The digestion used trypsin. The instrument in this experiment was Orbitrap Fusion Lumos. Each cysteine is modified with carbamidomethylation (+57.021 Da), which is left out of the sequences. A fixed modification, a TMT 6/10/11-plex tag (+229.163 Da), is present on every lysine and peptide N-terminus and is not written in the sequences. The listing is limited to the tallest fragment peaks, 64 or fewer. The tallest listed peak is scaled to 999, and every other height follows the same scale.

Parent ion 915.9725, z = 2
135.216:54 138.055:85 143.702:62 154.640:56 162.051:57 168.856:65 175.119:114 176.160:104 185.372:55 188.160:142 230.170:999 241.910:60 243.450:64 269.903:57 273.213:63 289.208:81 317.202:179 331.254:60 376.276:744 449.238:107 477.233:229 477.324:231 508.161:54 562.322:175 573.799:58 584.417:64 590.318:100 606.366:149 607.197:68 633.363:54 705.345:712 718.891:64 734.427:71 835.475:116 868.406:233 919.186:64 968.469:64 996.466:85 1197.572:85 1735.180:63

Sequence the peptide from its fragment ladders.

Precursor neutral mass is 1829.930 Da (m/z 915.9725, charge state 2+).

y series from the C-terminal end, starting value H2O + H+ (19.018):
y1 376.276: +357.258 = K(+229.16)
y2 477.324: +101.048 = T
y3 606.366: +129.042 = E
y4 734.427: +128.061 = Q
y5 835.475: +101.048 = T
Mass difference, last y ion to MH+: 995.46 = residues not identified by this step

Stepping through the b ions from the N-terminus, beginning from a proton (1.007):
b1 317.202: +316.195 = S with the terminal +229.16
b2 477.233: +160.031 = C(+57.02)
b3 590.318: +113.085 = L/I
b4 705.345: +115.027 = D
b5 868.406: +163.061 = Y
b6 996.466: +128.060 = Q

The peptide SCLDYQTQETK is the match, with a theoretical mass of 1829.924 Da. The steps do not tell L from I, so the letters chosen there are not shown by the ladders.

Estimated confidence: 99%
Peaks accounted for:
230.170,whole tag
376.276,y1
705.345,b4
868.406,b5
477.324,y2
477.233,b2
317.202,b1
562.322,a3
606.366,y3
835.475,y5
449.238,a2
590.318,b3
996.466,b6
289.208,a1
734.427,y4
968.469,a6